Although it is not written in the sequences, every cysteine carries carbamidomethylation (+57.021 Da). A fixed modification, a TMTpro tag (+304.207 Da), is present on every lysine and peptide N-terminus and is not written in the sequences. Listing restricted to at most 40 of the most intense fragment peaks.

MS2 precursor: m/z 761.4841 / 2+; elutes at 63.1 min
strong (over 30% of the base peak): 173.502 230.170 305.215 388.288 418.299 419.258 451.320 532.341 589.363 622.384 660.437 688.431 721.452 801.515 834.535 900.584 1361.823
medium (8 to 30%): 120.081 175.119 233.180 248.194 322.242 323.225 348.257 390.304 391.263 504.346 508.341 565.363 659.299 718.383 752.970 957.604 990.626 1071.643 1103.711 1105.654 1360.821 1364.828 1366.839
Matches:
- NLGVIVGNK (near certain)
Modifications: only the fixed ones | Calculated monoisotopic mass: 1520.9536 Da | Mass error: +0.1 ppm | Explained intensity: 66% | Cleavages seen: 8 of 8 | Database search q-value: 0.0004 | Measured neutral mass: 1520.954 Da | Order taken from the database: none
Ions assigned:
* 451.320 = y1
* 565.363 = y2
* 622.384 = y3
* 721.452 = y4
* 834.535 = y5
* 990.626 = y7
* 1103.711 = y8
* 419.258 = b1
* 532.341 = b2
* 589.363 = b3
* 688.431 = b4
* 801.515 = b5
* 900.584 = b6
* 957.604 = b7
* 1071.643 = b8
* 391.263 = a1
* 504.346 = a2
* 660.437 = a4
* 752.970 = precursor-NH3^2
* 305.215 = cleaved tag

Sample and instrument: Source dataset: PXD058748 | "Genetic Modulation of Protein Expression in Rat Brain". The sample was sourced from Rattus norvegicus. The sample: material: whole brain. The protease here was trypsin. Instrument: Orbitrap Fusion (fragmentation by HCD).